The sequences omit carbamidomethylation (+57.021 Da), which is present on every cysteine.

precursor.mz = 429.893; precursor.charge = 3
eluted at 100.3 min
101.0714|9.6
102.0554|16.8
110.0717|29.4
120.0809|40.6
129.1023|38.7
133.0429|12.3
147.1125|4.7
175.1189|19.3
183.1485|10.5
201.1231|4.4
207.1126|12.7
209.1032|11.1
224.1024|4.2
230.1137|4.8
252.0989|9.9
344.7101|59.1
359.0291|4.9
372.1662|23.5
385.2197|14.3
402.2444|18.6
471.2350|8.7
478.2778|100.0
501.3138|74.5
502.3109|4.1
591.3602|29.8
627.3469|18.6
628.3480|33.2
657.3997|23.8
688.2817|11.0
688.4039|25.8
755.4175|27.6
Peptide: HAYVCGVVNLR (confidence 99%)
Modifications: only the fixed ones
Calculated monoisotopic mass: 1286.6554 Da
Bonds covered: 8 of 10
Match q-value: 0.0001
Source protein: CheV-like chemotaxis protein (PP_2128, Q88L09)
Species: Pseudomonas putida
Neutral mass: 1286.657 Da
Peak labels:
110.0717  Imm-H
133.0429  Imm-C(cam)
175.1189  y1
209.1032  b2
372.1662  b3
385.2197  y3-NH3
402.2444  y3
471.2350  b4
501.3138  y4
657.3997  y6
688.2817  b6

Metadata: Taxonomy: Pseudomonas putida KT2440. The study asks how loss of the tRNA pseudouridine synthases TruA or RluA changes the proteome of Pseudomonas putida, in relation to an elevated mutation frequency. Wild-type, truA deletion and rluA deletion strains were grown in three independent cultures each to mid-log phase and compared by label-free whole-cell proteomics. Experimental condition: strain: PaW85 (KT2440 isogenic); material: whole cells; genotype: truA deletion; medium: M9 glucose + casamino acids; time: mid-log phase. Digestion enzyme: trypsin. Instrument | LTQ Orbitrap XL.